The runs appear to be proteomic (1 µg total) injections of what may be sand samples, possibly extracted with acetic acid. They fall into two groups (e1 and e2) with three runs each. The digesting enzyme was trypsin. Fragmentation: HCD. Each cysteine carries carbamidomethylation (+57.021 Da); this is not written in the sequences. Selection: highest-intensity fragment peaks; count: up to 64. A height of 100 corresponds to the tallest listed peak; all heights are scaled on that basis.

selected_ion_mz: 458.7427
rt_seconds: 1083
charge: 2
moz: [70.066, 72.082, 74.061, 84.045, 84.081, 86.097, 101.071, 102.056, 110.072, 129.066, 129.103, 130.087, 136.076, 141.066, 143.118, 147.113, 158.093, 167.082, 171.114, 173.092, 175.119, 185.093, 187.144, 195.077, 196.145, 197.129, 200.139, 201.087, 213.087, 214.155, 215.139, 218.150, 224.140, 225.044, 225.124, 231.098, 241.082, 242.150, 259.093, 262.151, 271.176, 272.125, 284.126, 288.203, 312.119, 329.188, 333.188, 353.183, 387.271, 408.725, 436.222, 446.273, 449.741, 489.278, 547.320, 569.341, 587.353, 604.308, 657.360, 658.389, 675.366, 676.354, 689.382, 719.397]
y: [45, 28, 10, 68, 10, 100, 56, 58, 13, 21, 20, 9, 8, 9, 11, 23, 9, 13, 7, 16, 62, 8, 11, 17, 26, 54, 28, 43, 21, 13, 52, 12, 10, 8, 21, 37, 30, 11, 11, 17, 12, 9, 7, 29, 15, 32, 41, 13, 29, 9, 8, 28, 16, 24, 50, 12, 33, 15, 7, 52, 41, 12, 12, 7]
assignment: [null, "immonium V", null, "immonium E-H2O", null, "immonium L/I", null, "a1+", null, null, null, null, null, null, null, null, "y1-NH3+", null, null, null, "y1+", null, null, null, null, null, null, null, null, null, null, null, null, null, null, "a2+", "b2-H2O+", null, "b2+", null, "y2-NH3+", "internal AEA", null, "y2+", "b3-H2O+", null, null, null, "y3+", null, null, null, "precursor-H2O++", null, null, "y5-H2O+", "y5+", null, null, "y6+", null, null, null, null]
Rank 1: EEAEAVLR
ID confidence: 99%
Calculated mass: 915.4662 Da
Precursor mass error: +5.1 ppm
Intensity explained: 40%
Precursor neutral mass: 915.471 Da